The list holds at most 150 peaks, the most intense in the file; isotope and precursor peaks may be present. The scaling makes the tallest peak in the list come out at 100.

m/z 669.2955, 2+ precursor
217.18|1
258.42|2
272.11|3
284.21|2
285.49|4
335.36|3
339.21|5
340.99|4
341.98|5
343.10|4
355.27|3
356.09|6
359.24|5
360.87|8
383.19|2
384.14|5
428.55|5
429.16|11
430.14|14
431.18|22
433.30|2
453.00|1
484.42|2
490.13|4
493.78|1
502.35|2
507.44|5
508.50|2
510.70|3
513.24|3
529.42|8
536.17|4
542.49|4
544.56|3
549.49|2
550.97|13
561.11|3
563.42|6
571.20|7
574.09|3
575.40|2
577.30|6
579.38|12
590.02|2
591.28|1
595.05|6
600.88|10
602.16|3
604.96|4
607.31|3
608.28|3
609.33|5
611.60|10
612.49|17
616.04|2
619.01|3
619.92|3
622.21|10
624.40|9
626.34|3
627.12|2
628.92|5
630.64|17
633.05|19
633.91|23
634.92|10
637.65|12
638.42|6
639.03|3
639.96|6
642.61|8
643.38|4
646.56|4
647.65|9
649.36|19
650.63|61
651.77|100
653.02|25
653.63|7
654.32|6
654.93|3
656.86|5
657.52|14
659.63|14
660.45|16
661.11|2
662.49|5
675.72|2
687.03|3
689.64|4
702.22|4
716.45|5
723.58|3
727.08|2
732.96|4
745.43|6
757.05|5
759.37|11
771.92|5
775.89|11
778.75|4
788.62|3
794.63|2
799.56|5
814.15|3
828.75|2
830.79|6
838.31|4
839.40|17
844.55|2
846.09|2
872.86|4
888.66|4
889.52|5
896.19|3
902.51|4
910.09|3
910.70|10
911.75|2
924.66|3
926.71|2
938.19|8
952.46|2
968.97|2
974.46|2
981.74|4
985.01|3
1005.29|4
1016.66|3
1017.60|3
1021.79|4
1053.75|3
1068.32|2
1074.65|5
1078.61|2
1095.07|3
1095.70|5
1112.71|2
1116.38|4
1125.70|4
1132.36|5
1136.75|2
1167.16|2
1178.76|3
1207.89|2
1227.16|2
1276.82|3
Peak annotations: 579.38 (y5), 839.40 (y7 +LM[+15.9949]), 910.70 (y8 +A), 1125.70 (y11 +SGA), 612.49 (b7), 759.37 (b8 +M[+15.9949]), 1016.66 (b11 +AAD), 339.21 (b4-H2O), 660.45 (parent-H2O^2), 911.75 (y8+i), 1017.60 (b11+i)
Proposed peptide: DPSGAALM[+15.9949]AADM[+15.9949]R
Match probability: 90%
Theoretical neutral mass: 1336.5751 Da
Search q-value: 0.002
Residues whose order the peaks leave open: D1-P2, S3-A5, A9-D11, M12-R13

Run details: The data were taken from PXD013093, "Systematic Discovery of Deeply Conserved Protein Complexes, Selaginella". The sample material stems from Selaginella moellendorffii. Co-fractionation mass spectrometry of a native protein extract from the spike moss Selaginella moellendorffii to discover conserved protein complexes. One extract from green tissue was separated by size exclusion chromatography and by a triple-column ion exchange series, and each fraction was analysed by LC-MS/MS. The peptides result from digestion with trypsin. Instrument: Orbitrap Fusion Lumos. MS2 resolution: low (0.5 m/z tolerance).